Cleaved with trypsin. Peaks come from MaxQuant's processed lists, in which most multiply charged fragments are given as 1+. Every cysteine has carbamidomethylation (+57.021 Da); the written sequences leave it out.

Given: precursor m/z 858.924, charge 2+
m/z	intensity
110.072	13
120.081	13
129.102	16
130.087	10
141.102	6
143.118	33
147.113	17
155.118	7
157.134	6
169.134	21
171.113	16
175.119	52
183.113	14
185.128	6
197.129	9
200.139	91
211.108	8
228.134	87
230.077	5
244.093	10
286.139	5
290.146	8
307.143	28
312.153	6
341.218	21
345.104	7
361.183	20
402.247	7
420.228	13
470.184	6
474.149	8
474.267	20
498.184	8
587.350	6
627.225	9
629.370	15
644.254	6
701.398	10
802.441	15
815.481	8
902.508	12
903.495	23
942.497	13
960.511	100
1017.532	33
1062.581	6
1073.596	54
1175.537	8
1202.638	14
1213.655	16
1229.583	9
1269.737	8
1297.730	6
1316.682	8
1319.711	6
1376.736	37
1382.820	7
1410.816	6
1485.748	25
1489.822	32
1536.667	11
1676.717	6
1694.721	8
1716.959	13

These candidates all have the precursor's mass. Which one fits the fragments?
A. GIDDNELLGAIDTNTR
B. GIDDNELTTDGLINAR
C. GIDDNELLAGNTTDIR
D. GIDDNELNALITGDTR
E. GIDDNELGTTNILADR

GIDDNELGTTNILADR (E). Matched b and y ion counts: 8 for A, 8 for B, 8 for C, 8 for D and 15 for E.

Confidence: high, 99%
Fragment annotation:
* 175.119 = y1
* 290.146 = y2
* 361.183 = y3
* 474.267 = y4
* 587.350 = y5
* 701.398 = y6
* 802.441 = y7
* 903.495 = y8
* 960.511 = y9
* 1073.596 = y10
* 1202.638 = y11
* 1316.682 = y12
* 171.113 = b2
* 286.139 = b3
* 644.254 = b6
* 942.497 = y9-H2O
* 498.184 = b5-NH3
* 627.225 = b6-NH3
* 143.118 = a2
* 341.218 = int(NIL)
* 345.104 = int(DDN)
* 474.149 = int(DDNE)